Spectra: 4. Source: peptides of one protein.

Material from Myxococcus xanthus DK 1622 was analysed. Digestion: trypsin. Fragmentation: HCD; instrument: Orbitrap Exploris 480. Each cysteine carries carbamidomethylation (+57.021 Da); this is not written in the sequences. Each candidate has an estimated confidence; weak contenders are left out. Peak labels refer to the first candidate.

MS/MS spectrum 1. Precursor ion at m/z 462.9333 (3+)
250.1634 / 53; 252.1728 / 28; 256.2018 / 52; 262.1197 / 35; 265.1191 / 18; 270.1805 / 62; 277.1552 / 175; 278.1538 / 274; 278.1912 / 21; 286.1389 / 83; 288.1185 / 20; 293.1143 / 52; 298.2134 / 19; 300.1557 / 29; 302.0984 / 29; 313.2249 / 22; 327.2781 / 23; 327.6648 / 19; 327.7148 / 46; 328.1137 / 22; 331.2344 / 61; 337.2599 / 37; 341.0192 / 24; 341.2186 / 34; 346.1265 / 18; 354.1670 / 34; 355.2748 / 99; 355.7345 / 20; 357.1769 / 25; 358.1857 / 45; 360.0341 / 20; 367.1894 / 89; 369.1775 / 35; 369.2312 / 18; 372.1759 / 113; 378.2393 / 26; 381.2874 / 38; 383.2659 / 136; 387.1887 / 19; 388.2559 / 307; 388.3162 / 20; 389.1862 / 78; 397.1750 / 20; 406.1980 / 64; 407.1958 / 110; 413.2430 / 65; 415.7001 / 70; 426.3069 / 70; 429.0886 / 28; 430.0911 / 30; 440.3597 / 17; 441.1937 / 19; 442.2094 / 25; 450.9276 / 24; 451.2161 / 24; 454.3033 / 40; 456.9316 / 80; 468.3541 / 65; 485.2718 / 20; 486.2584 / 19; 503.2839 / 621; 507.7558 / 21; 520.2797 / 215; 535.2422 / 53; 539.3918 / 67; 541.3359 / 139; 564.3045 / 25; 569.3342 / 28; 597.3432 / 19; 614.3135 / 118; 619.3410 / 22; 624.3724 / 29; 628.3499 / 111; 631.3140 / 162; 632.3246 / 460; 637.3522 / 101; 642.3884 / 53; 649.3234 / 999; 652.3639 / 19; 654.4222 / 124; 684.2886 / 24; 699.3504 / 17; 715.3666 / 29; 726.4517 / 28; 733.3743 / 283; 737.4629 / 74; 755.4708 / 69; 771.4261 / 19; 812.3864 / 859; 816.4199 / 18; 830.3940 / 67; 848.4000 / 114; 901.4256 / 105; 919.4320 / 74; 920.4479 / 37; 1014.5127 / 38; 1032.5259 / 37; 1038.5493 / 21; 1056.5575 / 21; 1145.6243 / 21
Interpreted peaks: [(331.2344, "y3 +LAK"), (388.2559, "y4 +G"), (503.2839, "y5 +D"), (632.3246, "y6 +E"), (733.3743, "y7 +T"), (367.1894, "y7++"), (848.4000, "y8 +D"), (919.4320, "y9 +A"), (1032.5259, "y10 +L"), (1145.6243, "y11 +L"), (637.3522, "y12++ +K"), (355.2748, "b3 +IKL"), (468.3541, "b4 +L"), (539.3918, "b5 +A"), (654.4222, "b6 +D"), (327.7148, "b6++"), (755.4708, "b7 +T"), (378.2393, "b7++"), (1056.5575, "b10 +EDG"), (313.2249, "y3-H2O"), (485.2718, "y5-H2O"), (486.2584, "y5-NH3"), (614.3135, "y6-H2O"), (715.3666, "y7-H2O"), (358.1857, "y7-H2O++"), (830.3940, "y8-H2O"), (415.7001, "y8-H2O++"), (901.4256, "y9-H2O"), (451.2161, "y9-H2O++"), (1014.5127, "y10-H2O"), (507.7558, "y10-H2O++"), (564.3045, "y11-H2O++"), (628.3499, "y12-H2O++"), (337.2599, "b3-H2O"), (737.4629, "b7-H2O"), (369.2312, "b7-H2O++"), (1038.5493, "b10-H2O"), (327.2781, "a3"), (440.3597, "a4"), (456.9316, "p-H2O+++"), (286.1389, "internal-DGL"), (288.1185, "internal-ADT"), (298.2134, "internal-LLA"), (300.1557, "internal-LAD"), (302.0984, "internal-EDG"), (328.1137, "internal-DTE-H2O"), (346.1265, "internal-DTE"), (357.1769, "internal-DGLA"), (413.2430, "internal-LLAD"), (426.3069, "internal-KLLA")]
Peptide: IKLLADTEDGLAK - 99%
Looks chimeric with: LYELEMK (2+), giving b2 277.1552, y2 278.1538, b3 406.1980, y3 407.1958, y4 520.2797, y5 649.3234, y6 812.3864

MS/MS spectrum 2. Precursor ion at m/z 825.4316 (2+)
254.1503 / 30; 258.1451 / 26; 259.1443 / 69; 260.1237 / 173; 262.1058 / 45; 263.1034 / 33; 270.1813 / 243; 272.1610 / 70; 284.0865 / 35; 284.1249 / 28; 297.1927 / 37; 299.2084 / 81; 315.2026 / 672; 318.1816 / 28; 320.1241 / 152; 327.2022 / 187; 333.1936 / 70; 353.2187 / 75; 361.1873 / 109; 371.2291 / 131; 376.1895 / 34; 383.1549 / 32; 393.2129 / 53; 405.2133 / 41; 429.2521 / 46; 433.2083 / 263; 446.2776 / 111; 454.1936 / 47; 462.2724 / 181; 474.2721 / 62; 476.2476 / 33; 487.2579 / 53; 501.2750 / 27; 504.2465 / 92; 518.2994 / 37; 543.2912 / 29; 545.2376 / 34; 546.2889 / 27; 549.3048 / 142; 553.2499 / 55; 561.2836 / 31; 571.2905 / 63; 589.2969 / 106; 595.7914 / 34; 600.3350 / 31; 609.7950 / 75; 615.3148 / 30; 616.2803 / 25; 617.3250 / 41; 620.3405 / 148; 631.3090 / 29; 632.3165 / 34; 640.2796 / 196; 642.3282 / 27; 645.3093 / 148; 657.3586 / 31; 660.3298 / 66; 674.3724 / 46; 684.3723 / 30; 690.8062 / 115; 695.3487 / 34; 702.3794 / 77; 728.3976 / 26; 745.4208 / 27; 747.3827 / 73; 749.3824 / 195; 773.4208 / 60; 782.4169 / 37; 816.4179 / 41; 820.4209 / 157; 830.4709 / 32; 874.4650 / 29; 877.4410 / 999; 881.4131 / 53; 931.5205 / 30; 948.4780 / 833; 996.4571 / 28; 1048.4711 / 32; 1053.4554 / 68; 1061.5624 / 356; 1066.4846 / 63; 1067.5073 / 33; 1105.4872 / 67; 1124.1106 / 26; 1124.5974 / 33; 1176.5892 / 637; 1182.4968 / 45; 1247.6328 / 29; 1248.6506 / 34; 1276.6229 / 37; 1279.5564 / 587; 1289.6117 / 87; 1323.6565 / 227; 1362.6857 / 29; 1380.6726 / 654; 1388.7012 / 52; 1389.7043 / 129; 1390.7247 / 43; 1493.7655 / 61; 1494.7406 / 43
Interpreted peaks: [(315.2026, "y3 +PAK"), (462.2724, "y4 +F"), (549.3048, "y5 +S"), (620.3405, "y6 +A"), (749.3824, "y7 +E"), (820.4209, "y8 +A"), (877.4410, "y9 +G"), (948.4780, "y10 +A"), (1061.5624, "y11 +L"), (1176.5892, "y12 +D"), (1323.6565, "y13 +F"), (1380.6726, "y14 +G"), (1493.7655, "y15 +I"), (747.3827, "y15++"), (270.1813, "b3 +GVI"), (327.2022, "b4 +G"), (474.2721, "b5 +F"), (589.2969, "b6 +D"), (702.3794, "b7 +L"), (773.4208, "b8 +A"), (297.1927, "y3-H2O"), (571.2905, "b6-H2O"), (684.3723, "b7-H2O"), (299.2084, "a4"), (446.2776, "a5"), (745.4208, "a8"), (816.4179, "p-H2O++"), (263.1034, "internal-FD"), (318.1816, "internal-IGF"), (320.1241, "internal-GFD"), (376.1895, "internal-FDL"), (433.2083, "internal-IGFD")]
Peptide: GVIGFDLAGAEASFPAK - 99%

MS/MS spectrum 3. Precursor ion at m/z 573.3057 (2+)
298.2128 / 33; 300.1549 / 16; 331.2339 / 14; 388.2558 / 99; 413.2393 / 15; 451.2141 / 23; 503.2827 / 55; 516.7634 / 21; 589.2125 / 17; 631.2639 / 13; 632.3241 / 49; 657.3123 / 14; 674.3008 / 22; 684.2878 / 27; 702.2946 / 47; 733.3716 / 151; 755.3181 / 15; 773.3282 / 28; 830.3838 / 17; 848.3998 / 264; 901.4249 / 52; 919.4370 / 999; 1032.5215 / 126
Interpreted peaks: [(331.2339, "y3 +LAK"), (388.2558, "y4 +G"), (503.2827, "y5 +D"), (632.3241, "y6 +E"), (733.3716, "y7 +T"), (848.3998, "y8 +D"), (919.4370, "y9 +A"), (1032.5215, "y10 +L"), (516.7634, "y10++"), (298.2128, "b3 +LLA"), (413.2393, "b4 +D"), (830.3838, "y8-H2O"), (901.4249, "y9-H2O"), (451.2141, "y9-H2O++"), (300.1549, "internal-LAD")]
Peptide: LLADTEDGLAK - 99%

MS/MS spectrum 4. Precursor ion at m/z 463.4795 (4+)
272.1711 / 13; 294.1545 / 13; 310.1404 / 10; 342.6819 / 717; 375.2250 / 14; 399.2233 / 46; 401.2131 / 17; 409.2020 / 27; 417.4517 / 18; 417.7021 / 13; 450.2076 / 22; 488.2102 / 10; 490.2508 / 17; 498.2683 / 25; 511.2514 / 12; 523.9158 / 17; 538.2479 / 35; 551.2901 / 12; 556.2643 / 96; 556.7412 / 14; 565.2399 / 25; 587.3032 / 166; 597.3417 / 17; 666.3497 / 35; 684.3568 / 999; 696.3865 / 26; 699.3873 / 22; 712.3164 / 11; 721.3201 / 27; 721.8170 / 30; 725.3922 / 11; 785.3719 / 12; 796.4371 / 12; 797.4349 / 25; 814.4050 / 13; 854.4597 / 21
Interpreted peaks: [(565.2399, "y5"), (488.2102, "y8++ +CHL"), (556.7412, "y9++ +H"), (721.3201, "y12++ +TDL"), (785.3719, "y13++ +K"), (523.9158, "y13+++"), (556.2643, "y14+++ +P"), (417.4517, "y14++++"), (712.3164, "y12-H2O++"), (417.7021, "y14++++ iso1"), (721.8170, "y12++ iso1")]
Peptide: ALPKTDLHCHLDGSMR - 99%
Looks chimeric with: AGLPPDVEK (2+), giving y3 375.2250, y4 490.2508, y5 587.3032, y6 684.3568, y8 854.4597

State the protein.
adenosine deaminase (add, Q1DC52).

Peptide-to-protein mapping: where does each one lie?
ALPKTDLHCHLDGSMR (8-23), IKLLADTEDGLAK (36-48), LLADTEDGLAK (38-48), GVIGFDLAGAEASFPAK (165-181).

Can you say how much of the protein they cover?
A total of 46 of 355 residues (13%).